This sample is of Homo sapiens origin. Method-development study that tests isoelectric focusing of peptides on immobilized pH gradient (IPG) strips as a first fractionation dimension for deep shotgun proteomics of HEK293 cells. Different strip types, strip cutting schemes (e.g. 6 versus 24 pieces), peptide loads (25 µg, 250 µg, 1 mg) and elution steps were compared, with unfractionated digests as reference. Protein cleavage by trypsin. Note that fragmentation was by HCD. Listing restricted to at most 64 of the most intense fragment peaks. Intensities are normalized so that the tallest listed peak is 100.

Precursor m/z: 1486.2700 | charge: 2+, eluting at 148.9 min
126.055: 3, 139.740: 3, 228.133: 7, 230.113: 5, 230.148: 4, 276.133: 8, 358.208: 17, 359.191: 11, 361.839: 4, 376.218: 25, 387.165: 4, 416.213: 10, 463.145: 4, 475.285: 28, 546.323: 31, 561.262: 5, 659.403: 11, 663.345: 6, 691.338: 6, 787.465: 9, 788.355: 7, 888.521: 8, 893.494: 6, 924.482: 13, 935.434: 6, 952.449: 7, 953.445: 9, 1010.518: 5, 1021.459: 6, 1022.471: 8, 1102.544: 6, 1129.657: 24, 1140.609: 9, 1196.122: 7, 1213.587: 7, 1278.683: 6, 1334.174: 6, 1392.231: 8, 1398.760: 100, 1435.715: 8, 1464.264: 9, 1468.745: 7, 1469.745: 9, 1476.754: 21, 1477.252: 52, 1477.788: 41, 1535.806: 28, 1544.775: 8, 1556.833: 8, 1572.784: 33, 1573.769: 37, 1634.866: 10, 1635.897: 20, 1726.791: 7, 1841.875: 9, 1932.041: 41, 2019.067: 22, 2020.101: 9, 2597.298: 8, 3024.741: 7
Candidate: TSVQFQNFSPTVVHPGDLQTQLAVQTK at M+1
Certainty: probable
Molecular formula: C132H208N36O42; Theoretical neutral mass: 2969.5247 Da; Matched intensity: 71%; Bonds covered: 14 of 26; Protein match: AP-2 complex subunit alpha-1 (AP2A1, O95782); Organism: Homo sapiens; Observed mass: 2970.525 Da (M+1 peak)
Fragment ions:
* 228.133 = internal VQ
* 230.113 = internal QT
* 230.148 = y2-H2O
* 276.133 = internal QF
* 358.208 = y3-H2O
* 359.191 = y3-NH3
* 376.218 = y3
* 416.213 = b4
* 475.285 = y4
* 546.323 = y5
* 659.403 = y6
* 663.345 = a6
* 691.338 = b6
* 787.465 = y7
* 788.355 = b7-NH3
* 888.521 = y8
* 935.434 = b8-NH3
* 952.449 = b8
* 953.445 = b8 isotope
* 1021.459 = b9-H2O
* 1022.471 = b9-NH3
* 1129.657 = y10
* 1140.609 = y21++
* 1196.122 = y22-NH3++
* 1398.760 = y13
* 1435.715 = b13
* 1476.754 = precursor-H2O++
* 1477.252 = precursor-NH3++
* 1535.806 = y14
* 1544.775 = a14
* 1572.784 = b14
* 1634.866 = y15
* 1841.875 = b17
* 1932.041 = y18
* 2019.067 = y19